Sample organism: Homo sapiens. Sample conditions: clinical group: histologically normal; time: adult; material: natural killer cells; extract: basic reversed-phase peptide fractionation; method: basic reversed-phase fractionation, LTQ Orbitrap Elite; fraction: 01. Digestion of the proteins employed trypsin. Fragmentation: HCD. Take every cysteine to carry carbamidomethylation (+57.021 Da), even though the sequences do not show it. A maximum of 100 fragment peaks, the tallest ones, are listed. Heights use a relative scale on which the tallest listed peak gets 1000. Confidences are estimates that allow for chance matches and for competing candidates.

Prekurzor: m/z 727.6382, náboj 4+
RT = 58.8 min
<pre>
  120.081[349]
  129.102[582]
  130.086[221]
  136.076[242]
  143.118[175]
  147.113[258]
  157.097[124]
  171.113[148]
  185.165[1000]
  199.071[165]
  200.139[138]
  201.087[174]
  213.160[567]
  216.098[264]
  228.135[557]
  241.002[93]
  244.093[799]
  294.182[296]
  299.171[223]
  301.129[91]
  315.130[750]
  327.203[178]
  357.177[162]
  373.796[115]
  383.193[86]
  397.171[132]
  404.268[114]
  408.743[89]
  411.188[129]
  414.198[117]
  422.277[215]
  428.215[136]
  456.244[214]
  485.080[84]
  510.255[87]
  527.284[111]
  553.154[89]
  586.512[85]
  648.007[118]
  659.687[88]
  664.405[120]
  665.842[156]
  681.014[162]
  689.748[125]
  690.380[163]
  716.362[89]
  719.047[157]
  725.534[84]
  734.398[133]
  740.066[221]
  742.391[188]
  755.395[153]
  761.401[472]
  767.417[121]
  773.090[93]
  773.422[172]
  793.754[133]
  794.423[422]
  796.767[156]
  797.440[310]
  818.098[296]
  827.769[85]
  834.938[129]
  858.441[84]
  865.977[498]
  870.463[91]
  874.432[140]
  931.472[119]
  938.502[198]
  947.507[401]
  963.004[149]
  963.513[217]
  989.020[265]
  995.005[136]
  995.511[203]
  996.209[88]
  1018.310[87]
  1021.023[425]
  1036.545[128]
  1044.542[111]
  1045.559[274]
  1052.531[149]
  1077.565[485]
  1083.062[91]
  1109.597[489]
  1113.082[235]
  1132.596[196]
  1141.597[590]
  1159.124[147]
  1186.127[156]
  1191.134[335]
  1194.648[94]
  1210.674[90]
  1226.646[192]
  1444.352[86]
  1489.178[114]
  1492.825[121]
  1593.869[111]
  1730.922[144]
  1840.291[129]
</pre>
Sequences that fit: {"VLNEAVGALM(ox)YHTITLTREDLEKFK": "99%"}
Mods: oxidation on M10
Molecular formula: C130H211N33O40S
Monoisotopic mass: 2906.5212 Da
Error: +0.9 ppm
Backbone bonds with an ion: 17 of 24
From protein: C-terminal-binding protein 1 (CTBP1, Q13363)
Residues: 66-90
Observed mass: 2906.524 Da
Stretches of unproven order: V1-L2, T15-D20, L21-E22
Peak labels: 147.113 (y(1)), 294.182 (y(2)), 422.277 (y(3)), 664.405 (y(5)), 690.380 (y(11)^2+), 1492.825 (y(12)), 1593.869 (y(13)), 797.440 (y(13)^2+), 1730.922 (y(14)), 865.977 (y(14)^2+), 947.507 (y(15)^2+), 1021.023 (y(16)^2+), 681.014 (y(16)^3+), 1077.565 (y(17)^2+), 1113.082 (y(18)^2+), 742.391 (y(18)^3+), 1141.597 (y(19)^2+), 761.401 (y(19)^3+), 1191.134 (y(20)^2+), 794.423 (y(20)^3+), 1226.646 (y(21)^2+), 818.098 (y(21)^3+), 213.160 (b(2)), 327.203 (b(3)), 456.244 (b(4)), 527.284 (b(5)), 129.102 (y(1)-18), 130.086 (y(1)-17), 404.268 (y(3)-18), 938.502 (y(15)-18^2+), 989.020 (y(16)-64^2+), 1109.597 (y(19)-64^2+), 1132.596 (y(19)-18^2+), 1159.124 (y(20)-64^2+), 1194.648 (y(21)-64^2+), 510.255 (b(5)-17), 185.165 (a(2)), 143.118 (internal-AV-28), 157.097 (internal-VG), 171.113 (internal-AV), 200.139 (internal-LN-28), 201.087 (internal-EA), 216.098 (internal-NE-28), 228.135 (internal-LN), 244.093 (internal-NE), 299.171 (internal-AVGA), 301.129 (internal-YH), 315.130 (internal-NEA), 357.177 (internal-LNE), 414.198 (internal-NEAV), 428.215 (internal-LNEA), 120.081 (Imm-F), 136.076 (Imm-Y)